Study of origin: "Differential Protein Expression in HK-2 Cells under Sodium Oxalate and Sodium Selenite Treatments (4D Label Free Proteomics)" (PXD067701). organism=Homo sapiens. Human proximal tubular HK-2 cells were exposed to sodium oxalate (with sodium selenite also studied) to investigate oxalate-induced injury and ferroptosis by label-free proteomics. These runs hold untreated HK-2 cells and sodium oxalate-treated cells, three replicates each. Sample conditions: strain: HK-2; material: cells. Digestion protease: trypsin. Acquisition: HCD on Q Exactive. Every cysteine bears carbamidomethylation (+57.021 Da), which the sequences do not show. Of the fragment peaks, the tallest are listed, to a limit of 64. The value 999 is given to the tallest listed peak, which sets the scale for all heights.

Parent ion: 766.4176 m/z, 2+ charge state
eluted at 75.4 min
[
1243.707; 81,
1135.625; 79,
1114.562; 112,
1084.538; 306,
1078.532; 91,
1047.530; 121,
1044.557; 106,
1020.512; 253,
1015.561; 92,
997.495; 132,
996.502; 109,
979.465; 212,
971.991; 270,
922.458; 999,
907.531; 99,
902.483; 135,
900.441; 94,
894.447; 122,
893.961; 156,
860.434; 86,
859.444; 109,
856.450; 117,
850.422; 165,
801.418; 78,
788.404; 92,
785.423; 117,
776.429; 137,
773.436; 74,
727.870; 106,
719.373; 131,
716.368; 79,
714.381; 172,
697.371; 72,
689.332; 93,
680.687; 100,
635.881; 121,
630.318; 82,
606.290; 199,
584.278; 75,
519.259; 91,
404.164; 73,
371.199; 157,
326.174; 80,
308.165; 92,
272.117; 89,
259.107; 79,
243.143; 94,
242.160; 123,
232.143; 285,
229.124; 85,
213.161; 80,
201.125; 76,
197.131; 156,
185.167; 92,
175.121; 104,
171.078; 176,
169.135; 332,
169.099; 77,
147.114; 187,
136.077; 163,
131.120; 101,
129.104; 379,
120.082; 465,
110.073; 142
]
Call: CKDLLEVADVLEK
Reliability: tentative, 60%
Could also be: none
Neutral mass: 1530.821 Da
What each peak is:
147.114 y1
404.164 b3
630.318 b5
773.436 y7
902.483 y8
1015.561 y9